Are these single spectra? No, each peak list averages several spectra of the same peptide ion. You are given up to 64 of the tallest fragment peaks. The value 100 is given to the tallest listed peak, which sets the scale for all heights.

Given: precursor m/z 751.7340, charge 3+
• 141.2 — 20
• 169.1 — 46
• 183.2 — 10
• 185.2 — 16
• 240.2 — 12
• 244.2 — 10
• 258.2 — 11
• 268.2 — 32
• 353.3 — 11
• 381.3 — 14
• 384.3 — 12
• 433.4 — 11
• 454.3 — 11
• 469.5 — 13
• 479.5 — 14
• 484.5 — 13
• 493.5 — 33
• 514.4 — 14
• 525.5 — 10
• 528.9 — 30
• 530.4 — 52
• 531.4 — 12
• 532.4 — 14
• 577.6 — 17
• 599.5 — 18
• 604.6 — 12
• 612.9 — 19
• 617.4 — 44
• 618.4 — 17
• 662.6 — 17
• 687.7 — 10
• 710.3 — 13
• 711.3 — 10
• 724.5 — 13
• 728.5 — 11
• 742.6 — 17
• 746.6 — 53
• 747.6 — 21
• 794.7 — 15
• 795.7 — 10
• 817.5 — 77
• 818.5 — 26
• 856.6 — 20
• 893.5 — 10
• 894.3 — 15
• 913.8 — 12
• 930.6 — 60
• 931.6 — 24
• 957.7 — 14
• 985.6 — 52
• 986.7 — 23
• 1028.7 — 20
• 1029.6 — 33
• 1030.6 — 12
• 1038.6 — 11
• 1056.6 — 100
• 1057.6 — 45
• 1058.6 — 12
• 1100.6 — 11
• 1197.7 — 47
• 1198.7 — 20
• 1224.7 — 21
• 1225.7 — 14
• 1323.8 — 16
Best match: EFRVPLNEAPAVLAESPSAQK - confident, 99%
Modifications: none
Elemental formula: C100H161N27O32
Explained intensity: 73%
Order not shown by the fragments: E1-V4, P5-L6, P17-K21
What each peak is: 1056.6 b9+; 817.5 y8+; 930.6 y9+; 746.6 y7+; 985.6 b8+; 530.4 y5+; 1197.7 y12+; 1057.6 b9+ isotope; 617.4 y6+; 493.5 b8++; 1029.6 y10+; 528.9 b9++; 818.5 y8+ isotope; 931.6 y9+ isotope; 986.7 b8+ isotope; 1224.7 b11+; 747.6 y7+ isotope; 1028.7 a9+; 1198.7 y12+ isotope; 856.6 b7+; 612.9 b11++; 599.5 y12++ or y6-H2O+; 577.6 b10++; 742.6 b6+; 662.6 b12++; 618.4 y6+ isotope; 1323.8 b12+; 532.4 b4+; 514.4 b4-H2O+; 1225.7 b11+ isotope; 724.5 b6-H2O+; 531.4 y5+ isotope; 1030.6 y10+ isotope; 433.4 y4+ or b3+; 1100.6 y11+; 1038.6 b9-H2O+; 728.5 y7-H2O+

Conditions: Sample from Zea mays. Fragmentation | HCD. Fragments were measured at unit resolution, so match them within 0.5 m/z.